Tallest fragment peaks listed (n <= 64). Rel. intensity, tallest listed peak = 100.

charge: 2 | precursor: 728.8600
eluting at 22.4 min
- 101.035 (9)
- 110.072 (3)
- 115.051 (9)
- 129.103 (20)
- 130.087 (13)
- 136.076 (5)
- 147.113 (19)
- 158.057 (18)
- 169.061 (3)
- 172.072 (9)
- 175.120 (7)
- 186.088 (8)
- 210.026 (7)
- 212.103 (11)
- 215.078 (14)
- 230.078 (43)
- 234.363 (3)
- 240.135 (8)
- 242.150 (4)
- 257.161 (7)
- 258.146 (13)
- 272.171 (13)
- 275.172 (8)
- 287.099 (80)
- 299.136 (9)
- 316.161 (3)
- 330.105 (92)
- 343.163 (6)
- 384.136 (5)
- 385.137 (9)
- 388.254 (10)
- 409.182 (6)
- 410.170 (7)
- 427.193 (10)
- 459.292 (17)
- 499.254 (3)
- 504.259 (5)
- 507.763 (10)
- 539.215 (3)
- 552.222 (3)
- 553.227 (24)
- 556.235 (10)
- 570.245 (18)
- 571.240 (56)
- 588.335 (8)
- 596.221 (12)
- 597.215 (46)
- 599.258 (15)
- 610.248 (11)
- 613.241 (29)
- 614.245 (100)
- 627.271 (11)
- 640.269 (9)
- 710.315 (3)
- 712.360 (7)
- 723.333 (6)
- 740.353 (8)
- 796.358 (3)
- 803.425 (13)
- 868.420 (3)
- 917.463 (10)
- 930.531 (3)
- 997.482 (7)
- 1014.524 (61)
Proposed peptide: (carb)-GGGDLPNSQEALQK
Posterior probability: 90%
Modified residues: carbamylation on the N-terminus | Chemical formula: C59H97N19O24 | Monoisotopic mass: 1455.6954 Da | Mass error: +6.9 ppm | Protein match: Putative hydrolase DDAH2 (DDAH2, O95865) | Protein positions: 238-251 | Organism: Homo sapiens | Observed mass: 1455.705 Da
Marked peaks:
m/z 147.113: y1
m/z 275.172: y2
m/z 388.254: y3
m/z 459.292: y4
m/z 588.335: y5
m/z 803.425: y7
m/z 917.463: y8
m/z 1014.524: y9
m/z 507.763: y9^2+
m/z 101.035: b1
m/z 158.057: b2
m/z 215.078: b3
m/z 330.105: b4
m/z 129.103: y1-H2O
m/z 130.087: y1-NH3
m/z 257.161: y2-H2O
m/z 258.146: y2-NH3
m/z 997.482: y9-NH3
m/z 499.254: y9-NH3^2+
m/z 230.078: internal-GGD
m/z 299.136: internal-PNS
m/z 343.163: internal-GGDL
m/z 427.193: internal-PNSQ
m/z 556.235: internal-PNSQE
m/z 627.271: internal-PNSQEA

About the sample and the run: Species: Homo sapiens. Conditions of this sample: material: lung tissue; clinical group: adjacent non-tumor lung; method: label-free LC-MS/MS, Q Exactive, basic reversed-phase fractionation; fraction: bRPLC fraction 12. For digestion, trypsin was used. Precursor fragmentation: HCD.